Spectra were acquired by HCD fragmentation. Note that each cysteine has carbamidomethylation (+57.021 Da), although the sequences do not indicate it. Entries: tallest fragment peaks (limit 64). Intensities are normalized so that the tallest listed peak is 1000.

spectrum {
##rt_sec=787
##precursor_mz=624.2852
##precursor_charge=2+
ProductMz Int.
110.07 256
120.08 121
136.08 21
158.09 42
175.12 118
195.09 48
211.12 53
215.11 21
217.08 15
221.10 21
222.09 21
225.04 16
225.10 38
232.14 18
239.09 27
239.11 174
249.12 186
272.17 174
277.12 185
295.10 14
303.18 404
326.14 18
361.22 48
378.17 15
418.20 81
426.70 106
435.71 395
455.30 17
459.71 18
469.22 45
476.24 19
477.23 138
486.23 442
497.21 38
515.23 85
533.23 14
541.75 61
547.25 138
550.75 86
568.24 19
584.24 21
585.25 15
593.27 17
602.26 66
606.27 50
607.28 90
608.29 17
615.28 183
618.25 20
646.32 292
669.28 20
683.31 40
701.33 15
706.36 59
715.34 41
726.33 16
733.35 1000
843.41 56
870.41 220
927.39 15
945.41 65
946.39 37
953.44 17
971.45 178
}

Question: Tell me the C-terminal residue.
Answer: Arginine, i.e. R.

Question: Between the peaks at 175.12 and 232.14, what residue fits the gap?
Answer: Measured gap 57.02 versus residue mass 57.02: a match to glycine (G).

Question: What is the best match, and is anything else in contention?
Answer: FETHSVEDAGR
How sure: firm, 99%
Also possible: none

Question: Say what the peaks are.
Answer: 175.12 (y1); 232.14 (y2); 303.18 (y3); 418.20 (y4); 547.25 (y5); 646.32 (y6); 733.35 (y7); 870.41 (y8); 435.71 (y8++); 971.45 (y9); 486.23 (y9++); 550.75 (y10++); 277.12 (b2); 378.17 (b3); 515.23 (b4); 602.26 (b5); 701.33 (b6); 158.09 (y1-NH3); 215.11 (y2-NH3); 715.34 (y7-H2O); 426.70 (y8-H2O++); 953.44 (y9-H2O); 477.23 (y9-H2O++); 541.75 (y10-H2O++); 497.21 (b4-H2O); 584.24 (b5-H2O); 683.31 (b6-H2O); 927.39 (b8-H2O); 249.12 (a2); 615.28 (precursor-H2O++); 211.12 (int TH-CO); 221.10 (int TH-H2O); 225.10 (int HS); 239.11 (int TH); 326.14 (int THS); 110.07 (immonium H); 120.08 (immonium F)

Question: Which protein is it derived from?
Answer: Tetratricopeptide repeat protein 5 (TTC5, Q8N0Z6), residues 31 to 41.

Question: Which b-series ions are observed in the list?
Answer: b2, b3, b4, b5 and b6.

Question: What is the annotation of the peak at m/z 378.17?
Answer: m/z 378.17 is identified as b3, representing the first 3 residues (FET), charge 1+.